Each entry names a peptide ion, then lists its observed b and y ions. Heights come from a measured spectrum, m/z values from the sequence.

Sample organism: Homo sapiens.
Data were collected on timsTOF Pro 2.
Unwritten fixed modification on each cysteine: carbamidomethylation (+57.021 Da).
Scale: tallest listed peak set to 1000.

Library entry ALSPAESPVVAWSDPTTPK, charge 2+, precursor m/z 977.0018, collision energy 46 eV
543.31;717 <y5>
569.29;349 <b6>
656.32;1000 <b7>
852.45;395 <b9>
931.45;487 <y8>
951.51;362 <b10>
1002.49;421 <y9>
1022.55;480 <b11>
1297.68;59 <y12>
1384.71;138 <y13>
1513.75;382 <y14>

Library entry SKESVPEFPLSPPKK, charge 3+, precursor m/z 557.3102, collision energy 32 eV
275.21;1000 <y2>
345.18;773 <b3>
383.74;742 <y7 2+>
432.21;398 <b4>
469.31;695 <y4>
531.28;562 <b5>
556.35;414 <y5>
628.33;86 <b6>
757.37;250 <b7>
766.48;359 <y7>
904.44;617 <b8>
913.55;375 <y8>
1042.59;289 <y9>

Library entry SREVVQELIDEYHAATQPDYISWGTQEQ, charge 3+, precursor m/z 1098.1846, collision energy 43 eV
835.36;957 <y7>
941.51;1000 <b8>
1054.59;414 <b9>
1091.52;900 <b19 2+>
1111.51;400 <y9>
1323.59;357 <y11>

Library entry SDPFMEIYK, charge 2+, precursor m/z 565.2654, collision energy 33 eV
310.18;575 <y2>
683.34;712 <y5>
830.41;598 <y6>
927.46;563 <y7>
1042.49;1000 <y8>

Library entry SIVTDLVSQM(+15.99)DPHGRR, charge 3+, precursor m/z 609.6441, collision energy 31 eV
401.24;296 <b4>
516.27;235 <b5>
550.26;588 <y9 2+>
599.79;262 <y10 2+>
622.35;344 <y5>
656.33;367 <y11 2+>
713.85;269 <y12 2+>
728.42;265 <b7>
737.38;95 <y6>
764.37;306 <y13 2+>
813.90;1000 <y14 2+>
870.45;371 <y15 2+>
943.51;289 <b9>

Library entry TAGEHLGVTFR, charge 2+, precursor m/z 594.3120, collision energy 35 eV
496.22;643 <b5>
522.30;973 <y4>
579.32;786 <y5>
609.30;732 <b6>
666.32;1000 <b7>
692.41;598 <y6>
765.39;536 <b8>
829.47;794 <y7>
866.44;232 <b9>
958.51;366 <y8>
1015.53;759 <y9>

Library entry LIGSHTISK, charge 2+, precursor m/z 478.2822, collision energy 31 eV
227.18;190 <b2>
448.28;435 <y4>
585.34;330 <y5>
609.34;300 <b6>
672.37;340 <y6>
722.42;260 <b7>
729.39;1000 <y7>
842.47;330 <y8>

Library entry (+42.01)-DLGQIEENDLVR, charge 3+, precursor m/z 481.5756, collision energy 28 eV
456.21;520 <b4>
569.29;528 <b5>
616.34;1000 <y5>
643.34;384 <y11 2+>
698.34;536 <b6>
745.38;576 <y6>
827.38;560 <b7>
874.43;560 <y7>

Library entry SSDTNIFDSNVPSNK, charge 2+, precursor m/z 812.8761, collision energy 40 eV
391.15;489 <b4>
445.24;789 <y4>
505.19;689 <b5>
618.27;1000 <b6>
745.38;333 <y7>
765.34;433 <b7>
860.41;667 <y8>
1007.48;422 <y9>
1081.44;489 <b10>
1120.56;578 <y10>
1180.51;911 <b11>
1234.61;478 <y11>

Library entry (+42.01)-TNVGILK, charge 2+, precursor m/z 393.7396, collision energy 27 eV
260.20;493 <y2>
357.18;485 <b3>
373.28;1000 <y3>
414.20;471 <b4>
430.30;500 <y4>
643.41;162 <y6>

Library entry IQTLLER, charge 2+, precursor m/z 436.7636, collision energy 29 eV
242.15;1000 <b2>
417.25;465 <y3>
530.33;697 <y4>
631.38;788 <y5>
759.44;687 <y6>